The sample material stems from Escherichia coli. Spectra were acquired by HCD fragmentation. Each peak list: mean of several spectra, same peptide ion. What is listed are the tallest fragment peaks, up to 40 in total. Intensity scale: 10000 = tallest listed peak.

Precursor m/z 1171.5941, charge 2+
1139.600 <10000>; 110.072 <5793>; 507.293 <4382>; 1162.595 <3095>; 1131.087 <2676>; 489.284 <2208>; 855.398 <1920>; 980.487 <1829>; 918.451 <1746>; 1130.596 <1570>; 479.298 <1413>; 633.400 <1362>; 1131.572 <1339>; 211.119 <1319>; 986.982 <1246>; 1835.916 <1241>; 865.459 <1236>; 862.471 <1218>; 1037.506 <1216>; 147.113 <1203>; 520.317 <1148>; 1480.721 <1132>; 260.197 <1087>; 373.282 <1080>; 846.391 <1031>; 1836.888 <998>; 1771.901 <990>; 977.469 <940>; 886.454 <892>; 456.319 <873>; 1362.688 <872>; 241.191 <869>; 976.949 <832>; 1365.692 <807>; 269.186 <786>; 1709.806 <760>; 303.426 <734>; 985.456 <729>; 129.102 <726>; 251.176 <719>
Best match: IIT[+43.0058]HPNFNGNTLDNDIM[+15.9949]LIK, probability 90%
Modifications: carbamylation on T3 and oxidation on M17; Stretches of unproven order: I1-N8, N10-L12, N14-D15
Explained peaks: 110.072 immonium H; 129.102 y1-H2O; 147.113 y1; 260.197 y2; 373.282 y3; 456.319 y4-CH4SO; 520.317 y4; 633.400 y5; 846.391 b15-H2O^2+; 855.398 b15^2+; 862.471 y7; 976.949 b17-NH3^2+; 980.487 b8; 985.456 b17^2+; 1037.506 b9; 1139.600 p-CH4SO^2+; 1162.595 p-H2O^2+; 1362.688 y12; 1365.692 b12; 1480.721 b13